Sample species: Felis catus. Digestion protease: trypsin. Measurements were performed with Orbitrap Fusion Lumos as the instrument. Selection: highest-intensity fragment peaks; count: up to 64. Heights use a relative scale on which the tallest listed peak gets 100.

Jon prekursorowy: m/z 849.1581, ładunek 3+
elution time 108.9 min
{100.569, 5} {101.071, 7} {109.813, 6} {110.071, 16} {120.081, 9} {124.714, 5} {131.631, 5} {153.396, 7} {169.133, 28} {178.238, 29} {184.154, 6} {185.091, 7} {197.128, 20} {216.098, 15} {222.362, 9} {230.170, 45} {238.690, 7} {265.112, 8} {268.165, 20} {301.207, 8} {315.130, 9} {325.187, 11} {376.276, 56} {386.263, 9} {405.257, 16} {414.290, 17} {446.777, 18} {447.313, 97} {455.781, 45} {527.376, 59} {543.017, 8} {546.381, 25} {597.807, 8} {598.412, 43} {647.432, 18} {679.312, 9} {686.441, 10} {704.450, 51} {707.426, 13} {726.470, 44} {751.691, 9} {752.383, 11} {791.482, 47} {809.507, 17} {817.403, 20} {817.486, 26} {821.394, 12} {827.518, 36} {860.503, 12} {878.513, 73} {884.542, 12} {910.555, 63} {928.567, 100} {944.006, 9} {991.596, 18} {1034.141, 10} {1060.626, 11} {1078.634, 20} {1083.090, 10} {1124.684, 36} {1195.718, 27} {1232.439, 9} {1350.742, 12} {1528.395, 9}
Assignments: 101.071 [imm Q], 169.133 [int. PV-CO], 197.128 [int. PV], 216.098 [int. SQ], 230.170 [whole tag], 268.165 [int. PVA], 301.207 [b1], 325.187 [int. PVAG], 376.276 [y1], 414.290 [b2], 447.313 [y2], 527.376 [b3], 546.381 [y3], 598.412 [b4], 647.432 [y4], 686.441 [y5-H2O], 704.450 [y5], 726.470 [b5], 791.482 [y6], 809.507 [b6-H2O], 827.518 [b6], 860.503 [y7-H2O], 878.513 [y7], 910.555 [b7-H2O], 928.567 [b7], 991.596 [y8], 1060.626 [y9-H2O], 1078.634 [y9], 1124.684 [b9], 1195.718 [b10], 1350.742 [y12]
Candidate peptides: {"[TMT6plex]-ALLAQTTPVAGSQSLSSGTVAK[TMT6plex]": 0.99}
Mods: a TMT 6/10/11-plex tag on the N-terminus and a TMT 6/10/11-plex tag on K22
Calculated mass: 2544.4529 Da
Precursor mass error: -0.2 ppm
Cleavages seen: 18 of 21
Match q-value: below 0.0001
Organism: Felis catus
Measured neutral mass: 2544.452 Da